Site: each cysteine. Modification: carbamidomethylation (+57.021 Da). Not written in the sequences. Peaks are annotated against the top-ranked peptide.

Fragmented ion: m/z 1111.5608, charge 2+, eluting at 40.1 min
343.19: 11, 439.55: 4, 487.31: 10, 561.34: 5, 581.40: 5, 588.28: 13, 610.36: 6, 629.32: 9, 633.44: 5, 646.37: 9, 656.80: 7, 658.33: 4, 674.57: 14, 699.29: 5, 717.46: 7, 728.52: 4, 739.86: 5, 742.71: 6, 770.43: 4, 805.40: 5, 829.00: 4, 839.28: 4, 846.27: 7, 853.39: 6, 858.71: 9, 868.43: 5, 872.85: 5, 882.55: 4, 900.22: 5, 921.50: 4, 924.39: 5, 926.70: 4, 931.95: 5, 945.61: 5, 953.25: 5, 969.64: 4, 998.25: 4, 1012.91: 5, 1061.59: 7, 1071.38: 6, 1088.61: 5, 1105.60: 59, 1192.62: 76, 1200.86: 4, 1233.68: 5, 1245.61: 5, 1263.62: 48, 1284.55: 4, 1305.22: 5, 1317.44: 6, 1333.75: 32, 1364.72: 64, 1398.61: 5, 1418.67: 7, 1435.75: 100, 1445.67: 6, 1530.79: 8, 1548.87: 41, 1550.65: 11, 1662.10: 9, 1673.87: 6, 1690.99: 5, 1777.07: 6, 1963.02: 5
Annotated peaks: 487.31 (y(4)), 588.28 (y(5)), 717.46 (y(6)), 921.50 (y(8)), 1105.60 (y(10)), 1192.62 (y(11)), 1263.62 (y(12)), 1364.72 (y(13)), 1435.75 (y(14)), 1548.87 (y(15)), 1662.10 (y(16)), 1777.07 (y(17)), 561.34 (b(5)), 674.57 (b(6)), 858.71 (b(8)), 1088.61 (y(10)-17), 1245.61 (y(12)-18), 1418.67 (y(14)-17), 1530.79 (y(15)-18), 770.43 (b(7)-17), 646.37 (a(6))
Peptide call: AFLNDLLATASPSGFETPSQR (prob. 99%)
Mods: none | Elemental formula: C98H152N26O33 | Calculated mass: 2221.1015 Da | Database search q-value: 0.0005 | Residues whose order the peaks leave open: A1-N4, P12-S13, G14-F15, P18-R21

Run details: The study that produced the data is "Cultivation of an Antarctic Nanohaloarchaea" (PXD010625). Experimental condition: run type: fraction series; organism: Candidatus Nanohaloarchaeum antarcticus with Halorubrum lacusprofundi (enrichment co-culture); material: cells (whole cell protein extract); extract: SDS-PAGE gel slice, in-gel trypsin digest; fraction: gel slice below 52 kDa. Protein cleavage by trypsin. These spectra were measured on Orbitrap Fusion Lumos. Expect fragment mass errors of up to 0.5 m/z.